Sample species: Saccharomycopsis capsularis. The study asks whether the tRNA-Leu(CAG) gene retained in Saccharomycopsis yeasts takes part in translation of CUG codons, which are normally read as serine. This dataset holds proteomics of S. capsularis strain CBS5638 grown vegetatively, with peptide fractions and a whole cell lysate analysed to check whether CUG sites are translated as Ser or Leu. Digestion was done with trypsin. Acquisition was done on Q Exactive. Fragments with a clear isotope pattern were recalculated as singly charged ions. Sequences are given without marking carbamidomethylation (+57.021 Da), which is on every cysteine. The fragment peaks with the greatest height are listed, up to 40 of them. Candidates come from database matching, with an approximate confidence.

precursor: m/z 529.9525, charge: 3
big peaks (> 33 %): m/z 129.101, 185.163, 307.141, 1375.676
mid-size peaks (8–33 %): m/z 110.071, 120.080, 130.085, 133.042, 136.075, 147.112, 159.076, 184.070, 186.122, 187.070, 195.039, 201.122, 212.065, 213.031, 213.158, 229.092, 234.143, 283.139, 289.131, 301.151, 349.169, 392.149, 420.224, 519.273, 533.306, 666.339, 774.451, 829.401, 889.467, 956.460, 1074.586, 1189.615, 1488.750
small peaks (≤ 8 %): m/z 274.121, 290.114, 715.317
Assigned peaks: 147.112 -> y1+ +K, 307.141 -> y2+ +C, 420.224 -> y3+ +I, 533.306 -> y4+ +I, 774.451 -> y6+ +IQ, 889.467 -> y7+ +D, 1074.586 -> y9+ +GK, 1189.615 -> y10+ +D, 1375.676 -> y12+ +GE, 1488.750 -> y13+ +L, 213.158 -> b2+ +VL, 129.101 -> y1-H2O+, 130.085 -> y1-NH3+, 289.131 -> y2-H2O+, 290.114 -> y2-NH3+, 185.163 -> a2+, 159.076 -> int. GE-CO, 186.122 -> int. GK, 187.070 -> int. GE, 274.121 -> int. IC, 301.151 -> int. DGK, 133.042 -> imm(C(cam))
Possible identities:
#1 VLGEDGKDIQIICK (0.99)
Calculated monoisotopic mass: 1586.8338 Da
Mass error: +1.2 ppm
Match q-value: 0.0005
Source protein: Pyruvate kinase (DASC09_000290, A0AAV5QDD5)
Observed mass: 1586.836 Da